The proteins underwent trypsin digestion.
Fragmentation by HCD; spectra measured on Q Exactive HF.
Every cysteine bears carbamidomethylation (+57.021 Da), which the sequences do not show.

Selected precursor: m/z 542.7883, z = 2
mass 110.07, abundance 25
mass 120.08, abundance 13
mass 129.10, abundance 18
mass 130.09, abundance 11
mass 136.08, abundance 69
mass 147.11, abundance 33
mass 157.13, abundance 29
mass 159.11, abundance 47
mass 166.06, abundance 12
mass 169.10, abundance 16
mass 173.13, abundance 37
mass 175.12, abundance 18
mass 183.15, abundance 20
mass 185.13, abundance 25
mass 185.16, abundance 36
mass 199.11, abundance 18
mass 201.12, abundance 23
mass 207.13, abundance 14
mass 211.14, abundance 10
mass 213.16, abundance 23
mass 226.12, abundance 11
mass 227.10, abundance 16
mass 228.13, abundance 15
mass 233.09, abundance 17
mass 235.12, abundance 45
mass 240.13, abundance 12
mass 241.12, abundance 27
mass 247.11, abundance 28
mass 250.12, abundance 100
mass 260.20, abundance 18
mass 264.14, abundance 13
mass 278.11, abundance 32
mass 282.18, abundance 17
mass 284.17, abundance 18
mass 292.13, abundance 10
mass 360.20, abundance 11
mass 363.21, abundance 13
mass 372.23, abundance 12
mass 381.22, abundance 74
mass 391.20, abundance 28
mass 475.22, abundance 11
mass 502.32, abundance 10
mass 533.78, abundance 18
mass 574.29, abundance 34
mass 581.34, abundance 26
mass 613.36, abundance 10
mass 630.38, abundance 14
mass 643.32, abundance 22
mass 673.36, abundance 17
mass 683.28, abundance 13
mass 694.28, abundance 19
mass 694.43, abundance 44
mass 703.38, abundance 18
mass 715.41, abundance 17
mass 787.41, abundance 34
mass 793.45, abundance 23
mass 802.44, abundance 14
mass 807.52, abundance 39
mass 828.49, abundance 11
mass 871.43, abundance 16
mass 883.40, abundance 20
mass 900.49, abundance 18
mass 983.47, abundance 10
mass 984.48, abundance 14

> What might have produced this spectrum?
1. QYYQELLK 99%

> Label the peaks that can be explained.
129.10 y1-H2O | 130.09 y1-NH3 | 136.08 imm Y | 147.11 y1 | 260.20 y2 | 264.14 a2 | 292.13 b2 | 502.32 y4 | 533.78 prec-H2O^2+ | 613.36 y5-NH3 | 630.38 y5 | 694.28 b5-H2O | 793.45 y6

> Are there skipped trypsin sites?
There are none.

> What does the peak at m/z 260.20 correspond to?
The peak at m/z 260.20 is y2: the last 2 residues (LK), charge 1+.

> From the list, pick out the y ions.
y1, y2, y4, y5 and y6.